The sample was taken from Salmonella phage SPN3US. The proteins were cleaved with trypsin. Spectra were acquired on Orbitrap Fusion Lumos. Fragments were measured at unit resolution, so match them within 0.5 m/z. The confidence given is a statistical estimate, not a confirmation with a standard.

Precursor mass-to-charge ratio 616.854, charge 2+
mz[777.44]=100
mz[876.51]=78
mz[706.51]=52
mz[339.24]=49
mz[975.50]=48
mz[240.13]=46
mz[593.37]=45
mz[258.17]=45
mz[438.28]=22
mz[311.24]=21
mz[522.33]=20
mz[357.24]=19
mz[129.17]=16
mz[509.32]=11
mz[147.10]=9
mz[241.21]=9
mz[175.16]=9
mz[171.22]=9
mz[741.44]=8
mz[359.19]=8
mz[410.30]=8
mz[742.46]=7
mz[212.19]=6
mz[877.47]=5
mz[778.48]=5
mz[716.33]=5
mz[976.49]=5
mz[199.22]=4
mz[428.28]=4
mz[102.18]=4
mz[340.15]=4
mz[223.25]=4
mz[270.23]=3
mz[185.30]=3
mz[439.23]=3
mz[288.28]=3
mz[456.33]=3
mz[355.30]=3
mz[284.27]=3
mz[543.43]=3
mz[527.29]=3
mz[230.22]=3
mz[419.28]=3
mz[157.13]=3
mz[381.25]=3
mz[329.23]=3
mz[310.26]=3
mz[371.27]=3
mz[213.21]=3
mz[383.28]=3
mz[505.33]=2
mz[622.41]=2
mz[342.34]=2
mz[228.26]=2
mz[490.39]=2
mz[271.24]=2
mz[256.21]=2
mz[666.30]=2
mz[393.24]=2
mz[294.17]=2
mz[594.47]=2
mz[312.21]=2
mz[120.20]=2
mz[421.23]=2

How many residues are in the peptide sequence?
A total of 11 residues.

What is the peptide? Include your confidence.
EQVVALAYALR
Chance of being right: 99%

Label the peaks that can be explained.
a1 102.18
y1-H2O 157.13
y1 175.16
a2 230.22
b2-H2O 240.13
b2 258.17
y2-H2O 270.23
y2 288.28
a3 329.23
b3-H2O 339.24
y3-NH3 342.34
b3 357.24
y3 359.19
a4 428.28
b4-H2O 438.28
b4 456.33
y4-NH3 505.33
b5-H2O 509.32
y4 522.33
b5 527.29
y5 593.37
y5 M+1 594.47
b6-H2O 622.41
y6 706.51
y7 777.44
y7 M+1 778.48
y8 876.51
y8 M+1 877.47
y9 975.50
y9 M+1 976.49

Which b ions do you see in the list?
b2, b3, b4 and b5.

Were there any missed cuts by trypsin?
It has none.

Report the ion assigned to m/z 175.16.
The ion y1 accounts for m/z 175.16: the last residue (R), charge 1+.

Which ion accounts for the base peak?
Ion: y7. m/z: 777.44. Corresponds to the last 7 residues (ALAYALR), charge 1+.